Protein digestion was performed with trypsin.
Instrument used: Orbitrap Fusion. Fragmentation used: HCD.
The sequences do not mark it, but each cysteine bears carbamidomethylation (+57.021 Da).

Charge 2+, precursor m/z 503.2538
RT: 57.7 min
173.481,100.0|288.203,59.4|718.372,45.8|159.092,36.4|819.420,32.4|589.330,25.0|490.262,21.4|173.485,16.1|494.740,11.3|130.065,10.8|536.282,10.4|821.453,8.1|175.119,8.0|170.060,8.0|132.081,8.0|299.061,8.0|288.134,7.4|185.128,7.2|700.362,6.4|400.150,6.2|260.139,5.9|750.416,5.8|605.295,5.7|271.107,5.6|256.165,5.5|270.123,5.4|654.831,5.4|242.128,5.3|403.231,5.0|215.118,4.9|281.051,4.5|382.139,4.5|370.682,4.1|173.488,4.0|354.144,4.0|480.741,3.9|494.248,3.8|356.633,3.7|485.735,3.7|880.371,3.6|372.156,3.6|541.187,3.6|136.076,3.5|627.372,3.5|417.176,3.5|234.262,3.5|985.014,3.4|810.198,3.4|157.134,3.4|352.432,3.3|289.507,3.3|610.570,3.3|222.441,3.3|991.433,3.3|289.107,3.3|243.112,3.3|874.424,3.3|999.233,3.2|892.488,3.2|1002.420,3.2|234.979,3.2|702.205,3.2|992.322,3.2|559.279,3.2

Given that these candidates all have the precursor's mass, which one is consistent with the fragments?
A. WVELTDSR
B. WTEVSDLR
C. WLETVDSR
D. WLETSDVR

Choice B, WTEVSDLR.

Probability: 99%
Annotated peaks:
- y1, 175.119
- y2, 288.203
- y3, 403.231
- y4, 490.262
- y5, 589.330
- y6, 718.372
- y7, 819.420
- b2, 288.134
- b3, 417.176
- y6-H2O, 700.362
- b2-H2O, 270.123
- a2, 260.139
- precursor-H2O(2+), 494.248
- precursor-NH3(2+), 494.740
- imm. W, 159.092